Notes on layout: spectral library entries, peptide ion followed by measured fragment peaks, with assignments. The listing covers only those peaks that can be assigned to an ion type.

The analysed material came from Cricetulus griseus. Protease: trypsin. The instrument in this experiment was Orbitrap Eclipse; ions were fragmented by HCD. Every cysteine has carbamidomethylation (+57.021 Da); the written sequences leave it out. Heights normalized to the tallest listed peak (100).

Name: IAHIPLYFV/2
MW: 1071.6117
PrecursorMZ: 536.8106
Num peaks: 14
118.086 10 y1+
120.081 100 imm(F)
136.075 28 imm(Y)
183.148 4 internal IP-CO
211.145 4 internal IP
251.150 5 internal HI
265.155 22 y2+
322.187 23 b3+
407.276 5 a4+
435.271 23 b4+
532.323 4 b5+
645.409 11 b6+
780.477 5 a7+
808.476 13 b7+
Chance of being right: 0.99